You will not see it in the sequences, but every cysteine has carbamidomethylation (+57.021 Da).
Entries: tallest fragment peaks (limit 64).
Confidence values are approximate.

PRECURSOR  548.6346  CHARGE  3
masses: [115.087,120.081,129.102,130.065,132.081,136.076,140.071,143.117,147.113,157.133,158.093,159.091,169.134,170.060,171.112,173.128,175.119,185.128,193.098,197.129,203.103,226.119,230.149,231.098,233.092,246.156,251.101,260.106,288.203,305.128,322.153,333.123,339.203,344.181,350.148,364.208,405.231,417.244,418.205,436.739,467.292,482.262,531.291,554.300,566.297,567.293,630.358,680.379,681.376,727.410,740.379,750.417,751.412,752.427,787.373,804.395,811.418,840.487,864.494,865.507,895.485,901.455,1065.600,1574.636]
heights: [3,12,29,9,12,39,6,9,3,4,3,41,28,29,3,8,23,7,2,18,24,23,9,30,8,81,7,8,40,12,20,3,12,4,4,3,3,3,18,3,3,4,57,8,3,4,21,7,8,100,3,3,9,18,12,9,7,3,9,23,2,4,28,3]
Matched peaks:
175.119,y1+ +R
246.156,y2+ +A
418.205,y4+ +GD
531.291,y5+ +L
630.358,y6+ +V
727.410,y7+ +P
364.208,y7++
840.487,y8+ +I
1065.600,y10+ +PQ
350.148,b2+ +WY
804.395,b6+
158.093,y1-NH3+
787.373,b6-NH3+
322.153,a2+
143.117,int LG-CO
169.134,int PV-CO
171.112,int LG
197.129,int PV
226.119,int PQ
230.149,int TK
339.203,int PQI
482.262,int PVLGD
136.076,Imm-Y
159.091,Imm-W
Proposed peptides: {"WYTKPQIPVLGDAR": "99%"}
Chemical formula: C77H118N20O20
Intensity explained: 60%
Bonds covered: 9 of 13
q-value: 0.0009

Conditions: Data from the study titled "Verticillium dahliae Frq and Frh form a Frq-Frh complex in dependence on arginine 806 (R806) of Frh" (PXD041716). The sample comes from Verticillium dahliae JR2. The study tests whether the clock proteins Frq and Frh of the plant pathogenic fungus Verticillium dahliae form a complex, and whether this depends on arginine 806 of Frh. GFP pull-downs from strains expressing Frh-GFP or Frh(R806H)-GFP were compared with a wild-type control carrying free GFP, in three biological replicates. Conditions of this sample: strain: JR2; material: mycelium; medium: simulated xylem medium; time: 2 days; extract: GFP pull-down eluate. Digested with trypsin. Instrument: Q Exactive HF. Fragments with a clear isotope pattern were recalculated as singly charged ions.